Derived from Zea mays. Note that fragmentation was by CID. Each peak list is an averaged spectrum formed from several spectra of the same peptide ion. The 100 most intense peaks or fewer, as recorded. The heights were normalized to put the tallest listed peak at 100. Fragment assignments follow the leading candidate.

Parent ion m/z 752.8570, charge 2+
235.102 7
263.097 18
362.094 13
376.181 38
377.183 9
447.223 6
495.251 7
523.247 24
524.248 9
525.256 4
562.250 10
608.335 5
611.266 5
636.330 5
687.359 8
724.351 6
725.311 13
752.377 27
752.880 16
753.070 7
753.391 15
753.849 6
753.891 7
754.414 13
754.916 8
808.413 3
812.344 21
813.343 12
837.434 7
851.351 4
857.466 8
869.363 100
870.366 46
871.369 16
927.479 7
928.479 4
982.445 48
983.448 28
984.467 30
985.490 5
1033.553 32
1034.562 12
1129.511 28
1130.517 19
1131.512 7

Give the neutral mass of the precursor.
1503.699 Da, which is the difference m/z − 1.00728 multiplied by 2.

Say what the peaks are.
447.223 y4; 562.250 y5 +D; 725.311 y6 +Y; 812.344 y7 +S; 869.363 y8 +G; 982.445 y9 +L; 1129.511 y10 +F; 263.097 b2 +DF; 376.181 b3 +L; 523.247 b4 +F; 636.330 b5 +L; 851.351 y8-H2O; 235.102 a2; 495.251 a4; 608.335 a5; 377.183 b3 iso1; 524.248 b4 iso1; 525.256 b4 iso2; 813.343 y7 iso1; 870.366 y8 iso1; 871.369 y8 iso2; 983.448 y9 iso1; 984.467 y9 iso2; 1130.517 y10 iso1; 1131.512 y10 iso2

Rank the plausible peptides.
DFLFLGSYDNASR
Est. probability: 99%

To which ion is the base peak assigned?
The annotation at m/z 869.363 is y8, which stands for the last 8 residues (GSYDNASR), charge 1+.